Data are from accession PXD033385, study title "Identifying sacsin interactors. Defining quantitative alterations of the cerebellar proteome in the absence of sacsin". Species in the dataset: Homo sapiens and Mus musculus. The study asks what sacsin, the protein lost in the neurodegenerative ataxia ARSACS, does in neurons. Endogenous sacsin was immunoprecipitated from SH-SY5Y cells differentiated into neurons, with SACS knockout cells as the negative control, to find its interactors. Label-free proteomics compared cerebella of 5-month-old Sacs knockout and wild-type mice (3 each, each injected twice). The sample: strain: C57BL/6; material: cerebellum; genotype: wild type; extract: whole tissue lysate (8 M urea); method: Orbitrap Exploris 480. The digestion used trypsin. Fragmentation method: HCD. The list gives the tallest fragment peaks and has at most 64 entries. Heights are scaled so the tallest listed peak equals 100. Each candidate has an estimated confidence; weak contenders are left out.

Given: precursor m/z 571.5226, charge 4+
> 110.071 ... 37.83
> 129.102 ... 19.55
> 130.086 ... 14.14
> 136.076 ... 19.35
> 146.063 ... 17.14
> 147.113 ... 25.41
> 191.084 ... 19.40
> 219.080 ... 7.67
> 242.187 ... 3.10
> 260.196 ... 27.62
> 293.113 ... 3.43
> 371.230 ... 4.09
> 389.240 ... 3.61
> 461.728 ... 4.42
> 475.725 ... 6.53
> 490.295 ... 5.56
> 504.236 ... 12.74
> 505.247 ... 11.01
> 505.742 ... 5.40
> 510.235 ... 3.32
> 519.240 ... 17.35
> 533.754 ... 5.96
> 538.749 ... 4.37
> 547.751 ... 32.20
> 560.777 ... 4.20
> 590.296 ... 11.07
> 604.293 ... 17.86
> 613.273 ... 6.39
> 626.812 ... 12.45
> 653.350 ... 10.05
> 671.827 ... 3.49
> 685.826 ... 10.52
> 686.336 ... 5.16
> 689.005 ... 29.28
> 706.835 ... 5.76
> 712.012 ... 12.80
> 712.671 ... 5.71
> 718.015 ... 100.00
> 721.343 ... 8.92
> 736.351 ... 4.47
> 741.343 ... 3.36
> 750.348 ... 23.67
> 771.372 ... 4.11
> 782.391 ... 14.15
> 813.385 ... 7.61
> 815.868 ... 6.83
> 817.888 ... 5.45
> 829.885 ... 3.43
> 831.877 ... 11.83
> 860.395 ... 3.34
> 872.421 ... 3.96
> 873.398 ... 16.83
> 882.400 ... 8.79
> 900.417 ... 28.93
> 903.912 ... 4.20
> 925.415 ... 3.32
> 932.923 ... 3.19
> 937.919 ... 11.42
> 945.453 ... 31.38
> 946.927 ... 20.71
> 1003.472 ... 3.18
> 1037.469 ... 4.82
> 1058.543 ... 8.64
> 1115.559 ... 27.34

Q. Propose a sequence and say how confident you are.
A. MSGNGRELGEHGLYEYTELK, probability 0.99

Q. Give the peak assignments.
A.
- 147.113: y1
- 260.196: y2
- 389.240: y3
- 653.350: y5
- 782.391: y6
- 945.453: y7
- 1058.543: y8
- 1115.559: y9
- 626.812: y10++
- 689.005: y18+++
- 718.015: y19+++
- 219.080: b2
- 613.273: b12++
- 815.868: b15++
- 129.102: y1-H2O
- 130.086: y1-NH3
- 242.187: y2-H2O
- 371.230: y3-H2O
- 191.084: a2
- 293.113: internal YE
- 110.071: imm H
- 136.076: imm Y

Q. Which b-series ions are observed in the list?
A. b2, b12 and b15.

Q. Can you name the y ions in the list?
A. y1, y2, y3, y5, y6, y7, y8, y9, y10, y18 and y19.

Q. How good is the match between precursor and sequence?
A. From the calculated m/z, 571.5232, an error of -1.1 ppm follows.

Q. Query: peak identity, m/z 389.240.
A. mz=389.240; ion=y3; description=the last 3 residues (ELK), charge 1+